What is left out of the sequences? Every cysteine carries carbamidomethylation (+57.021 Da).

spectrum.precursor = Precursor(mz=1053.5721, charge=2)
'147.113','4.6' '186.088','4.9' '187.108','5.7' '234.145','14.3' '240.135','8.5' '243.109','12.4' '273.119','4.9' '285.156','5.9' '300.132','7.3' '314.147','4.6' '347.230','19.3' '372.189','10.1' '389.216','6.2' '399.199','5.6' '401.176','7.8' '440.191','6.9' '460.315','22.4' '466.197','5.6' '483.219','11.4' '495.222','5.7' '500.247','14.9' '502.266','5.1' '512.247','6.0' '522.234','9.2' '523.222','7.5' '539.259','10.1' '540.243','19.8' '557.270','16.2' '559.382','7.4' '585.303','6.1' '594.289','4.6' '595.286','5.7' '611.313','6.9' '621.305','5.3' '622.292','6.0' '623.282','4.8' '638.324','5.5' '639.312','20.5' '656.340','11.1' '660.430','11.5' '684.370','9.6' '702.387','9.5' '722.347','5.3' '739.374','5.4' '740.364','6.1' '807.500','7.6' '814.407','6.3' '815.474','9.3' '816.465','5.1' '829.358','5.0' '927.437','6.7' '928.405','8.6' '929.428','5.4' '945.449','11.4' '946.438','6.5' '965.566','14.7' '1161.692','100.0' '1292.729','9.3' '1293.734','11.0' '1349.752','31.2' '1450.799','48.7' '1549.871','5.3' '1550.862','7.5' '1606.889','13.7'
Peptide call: VSANQGVTGMPVSAFTVILSK (confidence 0.99)
Modified residues: none | Chemical formula: C93H156N24O29S | Backbone bonds with an ion: 16 of 20 | From protein: Collagen alpha-1(X) chain (COL10A1, Q03692) | Residues: 540-560 | Neutral mass: 2105.130 Da | Order not shown by the fragments: V1-S2, A3-N4, P11-V12, S13-A14
Fragment annotation:
y(1) 147.113
y(2) 234.145
y(3) 347.230
y(4) 460.315
y(5) 559.382
y(6) 660.430
y(7) 807.500
y(9) 965.566
y(11) 1161.692
y(12) 1292.729
y(13) 1349.752
y(14) 1450.799
y(15) 1549.871
y(16) 1606.889
b(2) 187.108
b(4) 372.189
b(5) 500.247
b(6) 557.270
b(7) 656.340
b(9) 814.407
b(10) 945.449
b(3)-18 240.135
b(5)-17 483.219
b(6)-18 539.259
b(6)-17 540.243
b(7)-18 638.324
b(7)-17 639.312
b(8)-18 739.374
b(8)-17 740.364
b(10)-18 927.437
int(AN) 186.088
int(NQ) 243.109
int(SAN) 273.119
int(QGV) 285.156
int(NQG) 300.132
int(ANQ) 314.147
int(NQGV) 399.199
int(SANQ) 401.176
int(PVSAF) 502.266
y(12) M+1 1293.734
y(15) M+1 1550.862

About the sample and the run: Organism(s): Homo sapiens. Fragmented by HCD.